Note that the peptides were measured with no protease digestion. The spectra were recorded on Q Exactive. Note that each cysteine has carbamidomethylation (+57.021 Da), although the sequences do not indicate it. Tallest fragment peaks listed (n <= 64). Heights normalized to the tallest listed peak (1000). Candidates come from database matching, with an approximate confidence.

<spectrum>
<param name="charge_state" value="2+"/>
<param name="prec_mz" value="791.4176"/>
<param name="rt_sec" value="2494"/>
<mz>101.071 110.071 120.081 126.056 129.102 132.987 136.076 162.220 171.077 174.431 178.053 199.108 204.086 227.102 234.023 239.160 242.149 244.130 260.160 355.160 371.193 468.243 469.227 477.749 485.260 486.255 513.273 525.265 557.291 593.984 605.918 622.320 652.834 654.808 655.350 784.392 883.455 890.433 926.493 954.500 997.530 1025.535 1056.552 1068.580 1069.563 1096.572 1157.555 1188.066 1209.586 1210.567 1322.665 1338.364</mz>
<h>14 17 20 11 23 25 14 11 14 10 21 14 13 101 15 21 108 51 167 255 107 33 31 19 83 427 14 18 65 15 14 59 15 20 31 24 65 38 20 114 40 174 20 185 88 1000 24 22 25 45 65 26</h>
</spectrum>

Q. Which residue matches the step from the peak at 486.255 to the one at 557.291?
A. Difference 71.036, in line with alanine (A) (residue mass 71.037).

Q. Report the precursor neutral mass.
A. Using (m/z − 1.00728) × 2, the mass is 1580.821 Da.

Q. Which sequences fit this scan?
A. LQARADEVAAAPEQI
P(correct): 99%

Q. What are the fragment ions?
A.
- y2, 260.160
- y4, 486.255
- y5, 557.291
- b2, 242.149
- b6, 655.350
- b7, 784.392
- b8, 883.455
- b9, 954.500
- b9^2, 477.749
- b10, 1025.535
- b10^2, 513.273
- b11, 1096.572
- b13, 1322.665
- y3-H2O, 371.193
- y4-H2O, 468.243
- y4-NH3, 469.227
- b13-H2O^2, 652.834
- a11, 1068.580
- int PE-CO, 199.108
- int PE, 227.102
- int PEQ, 355.160
- imm(Q), 101.071

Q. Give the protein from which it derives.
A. Neutrophil defensin 3 (DEFA3, P59666), residues 22 to 36 (not unique: other genes encoding it, 1).

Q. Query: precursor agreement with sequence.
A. m/z calculated: 791.4152. Resulting error: +3.0 ppm.

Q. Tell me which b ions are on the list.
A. b2, b6, b7, b8, b9, b10, b11 and b13.

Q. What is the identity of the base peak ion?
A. The signal at m/z 1096.572 corresponds to b11, namely the first 11 residues (LQARADEVAAA), charge 1+.